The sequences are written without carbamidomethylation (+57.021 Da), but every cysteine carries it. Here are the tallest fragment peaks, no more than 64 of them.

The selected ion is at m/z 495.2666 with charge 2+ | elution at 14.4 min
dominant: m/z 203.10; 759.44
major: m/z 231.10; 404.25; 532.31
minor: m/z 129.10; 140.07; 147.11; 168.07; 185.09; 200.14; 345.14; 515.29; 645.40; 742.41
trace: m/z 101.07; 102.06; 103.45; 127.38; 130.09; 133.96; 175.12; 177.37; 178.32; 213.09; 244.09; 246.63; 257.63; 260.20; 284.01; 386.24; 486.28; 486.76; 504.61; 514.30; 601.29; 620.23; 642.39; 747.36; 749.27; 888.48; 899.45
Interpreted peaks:
y7: 759.44
a2: 203.10
b2: 231.10
y4: 404.25
y5: 532.31
y1-H2O: 129.10
y6: 645.40
y5-NH3: 515.29
y1: 147.11
y7-NH3: 742.41
b3: 345.14
y8: 888.48
b2-H2O: 213.09
y1-NH3: 130.09
y5-H2O: 514.30
y4-H2O: 386.24
y2: 260.20
p-NH3++: 486.76
internal-EN: 244.09
immonium Q: 101.07
immonium E: 102.06
Possible peptides:
  TENIQGSIK: 99%
Modifications: none
Calculated mass: 988.5189 Da
Share of listed intensity explained: 77%
Bonds covered: 7 of 8
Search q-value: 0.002
Peptide ends: one end was not made by the enzyme
Residues whose order the peaks leave open: G6-S7

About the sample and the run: Source species: Homo sapiens. Recorded for this sample: strain: HepG2; material: cell lysate; extract: biotinylated RNA probe streptavidin pull-down; fraction: gel band 03. Digestion was done with trypsin. MS instrument: Orbitrap Fusion Lumos.